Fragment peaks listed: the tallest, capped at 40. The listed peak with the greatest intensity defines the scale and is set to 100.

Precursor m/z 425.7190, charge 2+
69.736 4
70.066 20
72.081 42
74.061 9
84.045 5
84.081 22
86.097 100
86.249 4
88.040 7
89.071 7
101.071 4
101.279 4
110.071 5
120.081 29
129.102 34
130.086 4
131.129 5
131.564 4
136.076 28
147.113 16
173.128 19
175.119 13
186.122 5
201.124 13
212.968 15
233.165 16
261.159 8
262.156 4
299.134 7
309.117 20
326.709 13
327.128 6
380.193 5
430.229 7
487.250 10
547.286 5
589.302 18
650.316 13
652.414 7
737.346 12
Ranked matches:
1. LSYGPGEK (prob. 98%)
PTMs: none
Molecular formula: C38H59N9O13
Theoretical neutral mass: 849.4232 Da
Precursor error: +0.3 ppm
Intensity explained: 53%
Bonds covered: 5 of 7
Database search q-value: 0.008
Neutral mass: 849.423 Da
Matched peaks: y1 147.11, y4 430.23, y5 487.25, y6 650.32, y7 737.35, b2 201.12, y1-H2O 129.10, y1-NH3 130.09, a2 173.13, imm P 70.07, imm E-H2O 84.05, imm K-NH3 84.08, imm L/I 86.10, imm Y 136.08

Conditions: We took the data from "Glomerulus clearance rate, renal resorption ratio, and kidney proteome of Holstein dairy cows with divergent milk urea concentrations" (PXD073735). Origin (species): Bos taurus. Recorded for this sample: strain: German Holstein; material: kidney cortex and medulla; medium: total mixed ration, 15% crude protein. Peptides were generated by digestion with trypsin. Measurements were performed with Q Exactive HF as the instrument.